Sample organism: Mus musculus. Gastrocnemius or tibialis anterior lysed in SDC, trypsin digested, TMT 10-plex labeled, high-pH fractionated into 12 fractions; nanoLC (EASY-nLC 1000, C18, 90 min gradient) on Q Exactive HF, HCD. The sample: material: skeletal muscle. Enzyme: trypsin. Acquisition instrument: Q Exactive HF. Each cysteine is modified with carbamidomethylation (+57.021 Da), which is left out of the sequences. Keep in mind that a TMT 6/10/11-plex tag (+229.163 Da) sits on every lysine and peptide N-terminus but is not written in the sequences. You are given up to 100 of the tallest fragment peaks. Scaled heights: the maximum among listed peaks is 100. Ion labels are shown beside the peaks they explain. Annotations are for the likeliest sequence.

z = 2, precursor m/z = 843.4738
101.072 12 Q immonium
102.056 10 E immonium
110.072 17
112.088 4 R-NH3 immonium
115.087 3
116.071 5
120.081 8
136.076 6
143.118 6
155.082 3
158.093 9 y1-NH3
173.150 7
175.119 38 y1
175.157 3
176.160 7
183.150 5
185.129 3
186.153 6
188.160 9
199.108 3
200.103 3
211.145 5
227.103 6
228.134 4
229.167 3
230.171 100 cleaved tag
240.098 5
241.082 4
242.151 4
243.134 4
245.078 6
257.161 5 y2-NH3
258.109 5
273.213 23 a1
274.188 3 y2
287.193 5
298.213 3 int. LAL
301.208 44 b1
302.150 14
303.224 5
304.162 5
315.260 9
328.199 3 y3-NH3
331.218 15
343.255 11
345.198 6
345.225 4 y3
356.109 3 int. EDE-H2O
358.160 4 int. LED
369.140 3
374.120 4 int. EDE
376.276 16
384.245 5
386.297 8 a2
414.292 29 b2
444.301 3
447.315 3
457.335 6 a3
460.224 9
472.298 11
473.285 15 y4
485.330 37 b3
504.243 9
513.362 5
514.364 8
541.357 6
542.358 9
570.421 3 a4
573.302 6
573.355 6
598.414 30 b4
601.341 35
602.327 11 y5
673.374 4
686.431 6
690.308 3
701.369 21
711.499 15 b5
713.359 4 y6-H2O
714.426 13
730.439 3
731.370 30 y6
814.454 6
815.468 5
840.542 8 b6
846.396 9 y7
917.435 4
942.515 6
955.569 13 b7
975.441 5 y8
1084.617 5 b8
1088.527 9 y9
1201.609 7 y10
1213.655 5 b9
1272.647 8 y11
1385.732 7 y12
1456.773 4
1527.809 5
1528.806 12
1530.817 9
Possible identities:
1. ALALLEDEEQAVR [very high, 99%]
Mods: only the fixed ones; Elemental formula: C70[13C]4H125N18[15N]O25; Calculated mass: 1684.9199 Da; Mass error: +7.8 ppm; Cleavages seen: 12 of 12; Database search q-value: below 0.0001; Neutral mass: 1684.933 Da; Stretches of unproven order: none